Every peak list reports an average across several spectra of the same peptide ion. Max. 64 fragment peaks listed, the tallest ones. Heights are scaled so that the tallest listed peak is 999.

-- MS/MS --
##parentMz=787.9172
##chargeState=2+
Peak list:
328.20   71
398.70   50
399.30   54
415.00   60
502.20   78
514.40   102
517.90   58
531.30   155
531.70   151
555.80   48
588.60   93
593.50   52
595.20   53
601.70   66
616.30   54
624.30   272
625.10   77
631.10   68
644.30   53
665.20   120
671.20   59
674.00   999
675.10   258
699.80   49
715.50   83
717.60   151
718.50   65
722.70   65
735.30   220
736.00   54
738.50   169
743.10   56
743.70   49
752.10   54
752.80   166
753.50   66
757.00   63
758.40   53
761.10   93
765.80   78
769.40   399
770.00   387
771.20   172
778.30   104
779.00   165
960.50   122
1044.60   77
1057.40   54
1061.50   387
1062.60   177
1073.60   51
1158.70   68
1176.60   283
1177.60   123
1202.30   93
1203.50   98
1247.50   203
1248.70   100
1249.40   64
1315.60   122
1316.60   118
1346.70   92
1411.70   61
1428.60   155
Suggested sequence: VEVADTNESKELLK
Estimated probability: 0.99
Elemental formula: C67H115N17O26; Calculated monoisotopic mass: 1573.8199 Da; Matched intensity: 55%; Bond coverage: 11 of 13; Source protein: Ribosomal RNA large subunit methyltransferase M (rlmM, P0ADR6); Position in protein: 105-118
Assignments: 328.20 [b_3], 399.30 [b_4], 502.20 [y_4], 514.40 [b_5], 531.30 [y_9(2+)], 624.30 [y_11(2+)], 674.00 [y_12(2+)], 717.60 [y_6], 718.50 [y_6 isotope], 738.50 [y_13(2+)], 779.00 [precursor-H2O(2+)], 960.50 [y_8], 1044.60 [y_9-NH3], 1061.50 [y_9], 1062.60 [y_9 isotope], 1073.60 [b_10], 1158.70 [y_10-H2O], 1176.60 [y_10], 1177.60 [y_10 isotope], 1202.30 [b_11], 1247.50 [y_11], 1248.70 [y_11 isotope], 1315.60 [b_12], 1316.60 [b_12 isotope], 1346.70 [y_12], 1411.70 [b_13-NH3], 1428.60 [b_13]

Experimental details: Sample source (organism): Escherichia coli. Fragment ions were generated by CID. Fragment masses are of low resolution, good to about 0.5 m/z.